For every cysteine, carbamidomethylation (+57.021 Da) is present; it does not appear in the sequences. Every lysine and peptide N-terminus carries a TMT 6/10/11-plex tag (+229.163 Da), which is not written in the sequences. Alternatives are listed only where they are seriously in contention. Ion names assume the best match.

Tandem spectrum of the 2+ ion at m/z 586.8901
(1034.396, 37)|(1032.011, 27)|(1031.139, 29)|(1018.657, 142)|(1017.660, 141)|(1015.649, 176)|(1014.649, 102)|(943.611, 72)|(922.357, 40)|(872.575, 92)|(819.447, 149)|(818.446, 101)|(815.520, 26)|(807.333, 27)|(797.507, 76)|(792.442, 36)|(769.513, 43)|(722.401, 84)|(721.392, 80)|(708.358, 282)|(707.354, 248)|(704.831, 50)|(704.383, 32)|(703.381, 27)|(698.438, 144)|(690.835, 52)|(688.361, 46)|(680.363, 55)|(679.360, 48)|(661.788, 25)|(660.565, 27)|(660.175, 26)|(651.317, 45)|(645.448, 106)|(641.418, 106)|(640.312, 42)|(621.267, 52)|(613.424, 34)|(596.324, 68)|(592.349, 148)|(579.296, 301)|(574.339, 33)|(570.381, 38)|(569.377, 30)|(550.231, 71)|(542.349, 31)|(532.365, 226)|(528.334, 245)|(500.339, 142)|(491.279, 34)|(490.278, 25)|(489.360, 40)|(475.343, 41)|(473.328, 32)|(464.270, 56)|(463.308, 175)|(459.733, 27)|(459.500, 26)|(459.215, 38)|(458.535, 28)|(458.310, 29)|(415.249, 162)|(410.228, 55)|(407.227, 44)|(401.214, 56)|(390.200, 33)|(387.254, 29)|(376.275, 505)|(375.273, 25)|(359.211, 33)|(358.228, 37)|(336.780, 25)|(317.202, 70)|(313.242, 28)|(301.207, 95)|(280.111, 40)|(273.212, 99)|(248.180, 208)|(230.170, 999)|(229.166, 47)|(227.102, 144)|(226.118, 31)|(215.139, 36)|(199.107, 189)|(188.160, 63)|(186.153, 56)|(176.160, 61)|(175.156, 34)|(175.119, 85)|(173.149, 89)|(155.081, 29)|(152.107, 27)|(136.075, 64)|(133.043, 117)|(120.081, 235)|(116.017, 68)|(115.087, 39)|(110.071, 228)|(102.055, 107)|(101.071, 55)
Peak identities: 376.275: y1 +K; 475.343: y2 +V; 532.365: y3 +G; 645.448: y4 +I; 872.575: y7 +GGI; 301.207: b1 +A; 358.228: b2 +G; 415.249: b3 +G; 528.334: b4 +I; 641.418: b5 +I; 698.438: b6 +G; 797.507: b7 +V; 273.212: a1; 387.254: a3; 500.339: a4; 613.424: a5; 769.513: a7; 230.170: whole tag
Putative peptide: AGGIIGVK [99%]
PTMs: only the fixed ones; Chemical formula: C48[13C]8H99N11[15N]2O13; Mass error: -3.2 ppm; Intensity explained: 35%; Bond coverage: 7 of 7; Stretches of unproven order: none

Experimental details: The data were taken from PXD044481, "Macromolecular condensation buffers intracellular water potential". Sample: Mus musculus. Lysis in urea, Lys-C/trypsin digestion, TMT10plex labelling, pooled, basic pH reverse-phase fractionation into 18 fractions, nanoLC-MS/MS on Q Exactive Plus, data-dependent acquisition. Conditions of this sample: material: primary lung fibroblasts; tmt channels: control, hypoosmotic, hyperosmotic, low temperature, high temperature (duplicates) mixed in one run. Protease used: trypsin. Tandem mass spectra were obtained by HCD.